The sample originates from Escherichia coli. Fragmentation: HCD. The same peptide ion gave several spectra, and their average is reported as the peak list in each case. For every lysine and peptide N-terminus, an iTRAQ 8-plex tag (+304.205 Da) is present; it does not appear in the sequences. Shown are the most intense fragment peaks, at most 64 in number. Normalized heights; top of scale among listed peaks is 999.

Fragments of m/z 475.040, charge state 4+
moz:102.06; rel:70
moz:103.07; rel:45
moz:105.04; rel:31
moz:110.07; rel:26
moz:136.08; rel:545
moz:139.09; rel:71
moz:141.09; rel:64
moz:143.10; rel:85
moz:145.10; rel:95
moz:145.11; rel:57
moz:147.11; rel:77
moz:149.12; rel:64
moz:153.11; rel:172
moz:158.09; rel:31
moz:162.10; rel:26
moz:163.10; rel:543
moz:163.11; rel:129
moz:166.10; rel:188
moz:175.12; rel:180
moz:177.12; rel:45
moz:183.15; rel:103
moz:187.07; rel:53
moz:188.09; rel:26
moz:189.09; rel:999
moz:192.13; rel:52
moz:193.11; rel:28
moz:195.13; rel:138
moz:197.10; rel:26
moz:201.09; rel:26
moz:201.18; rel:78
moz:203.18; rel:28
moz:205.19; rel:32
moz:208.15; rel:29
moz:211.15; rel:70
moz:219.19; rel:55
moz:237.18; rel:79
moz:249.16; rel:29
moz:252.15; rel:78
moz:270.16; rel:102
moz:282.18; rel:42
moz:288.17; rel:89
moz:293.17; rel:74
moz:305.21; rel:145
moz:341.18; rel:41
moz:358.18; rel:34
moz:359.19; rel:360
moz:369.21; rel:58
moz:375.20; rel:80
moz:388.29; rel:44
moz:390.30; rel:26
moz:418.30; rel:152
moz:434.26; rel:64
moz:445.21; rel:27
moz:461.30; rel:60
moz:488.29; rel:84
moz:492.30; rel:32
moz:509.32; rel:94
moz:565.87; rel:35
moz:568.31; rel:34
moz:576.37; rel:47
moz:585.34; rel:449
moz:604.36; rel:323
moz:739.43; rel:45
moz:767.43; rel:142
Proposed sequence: LGEYLKPLAER
Probability: 99%
Mods: only the fixed ones
Elemental formula: C73[13C]14H145N21[15N]2O23
Monoisotopic mass: 1896.1294 Da
Bond coverage: 8 of 10
From protein: Glycerol dehydrogenase (gldA, P0A9S5)
Protein positions: 21-31
Order taken from the database: G2-E3, A9-E10
Fragment annotation: 102.06 imm(E), 136.08 imm(Y), 158.09 y1-NH3, 175.12 y1, 282.18 internal-PLA, 293.17 y5^2+, 305.21 intact tag, 375.20 y3, 390.30 a1, 418.30 b1, 488.29 y4, 509.32 y6^2+, 565.87 y7^2+, 568.31 y5-NH3, 576.37 a3, 585.34 y5, 604.36 b3, 739.43 a4, 767.43 b4